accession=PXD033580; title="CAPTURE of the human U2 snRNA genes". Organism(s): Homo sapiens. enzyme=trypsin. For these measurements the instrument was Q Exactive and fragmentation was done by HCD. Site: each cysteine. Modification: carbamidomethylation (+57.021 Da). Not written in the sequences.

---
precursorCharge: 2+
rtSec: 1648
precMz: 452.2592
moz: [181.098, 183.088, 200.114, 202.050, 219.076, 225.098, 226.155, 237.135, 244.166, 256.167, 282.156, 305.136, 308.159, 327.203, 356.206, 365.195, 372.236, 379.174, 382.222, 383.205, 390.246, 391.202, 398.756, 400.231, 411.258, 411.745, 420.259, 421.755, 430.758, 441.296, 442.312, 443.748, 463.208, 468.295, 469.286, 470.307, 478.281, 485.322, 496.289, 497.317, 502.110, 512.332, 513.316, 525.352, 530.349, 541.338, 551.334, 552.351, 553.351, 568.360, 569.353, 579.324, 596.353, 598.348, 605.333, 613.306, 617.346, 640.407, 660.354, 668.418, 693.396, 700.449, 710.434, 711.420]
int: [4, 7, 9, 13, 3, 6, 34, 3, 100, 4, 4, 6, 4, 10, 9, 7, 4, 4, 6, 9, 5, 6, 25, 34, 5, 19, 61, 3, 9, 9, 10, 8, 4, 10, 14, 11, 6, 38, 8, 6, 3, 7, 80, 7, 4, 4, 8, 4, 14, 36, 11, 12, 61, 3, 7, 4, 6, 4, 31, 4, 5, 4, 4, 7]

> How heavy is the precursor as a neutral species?
902.504 Da, where the mass equals 2 times (m/z − 1.00728).

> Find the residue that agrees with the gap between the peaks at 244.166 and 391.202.
The spacing of 147.036 matches methionine (M) with oxidation, whose residue mass is 147.035.

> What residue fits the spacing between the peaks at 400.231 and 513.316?
A gap of 113.085 fits leucine or isoleucine (L/I), residue mass 113.084.

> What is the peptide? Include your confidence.
- [+43.0058]-RVTIM[+15.9949]PK (confidence 90%)

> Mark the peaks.
244.166 -> y2 | 391.202 -> y3 | 605.333 -> y5 | 200.114 -> b1 | 400.231 -> b3 | 513.316 -> b4 | 660.354 -> b5 | 226.155 -> y2-18 | 327.203 -> y3-64 | 541.338 -> y5-64 | 640.407 -> y6-64 | 282.156 -> b2-17 | 382.222 -> b3-18 | 383.205 -> b3-17 | 496.289 -> b4-17 | 596.353 -> b5-64 | 372.236 -> a3 | 485.322 -> a4 | 420.259 -> precursor-64(2+) | 443.748 -> precursor-17(2+)

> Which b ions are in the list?
b1, b3, b4 and b5.

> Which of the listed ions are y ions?
y2, y3 and y5.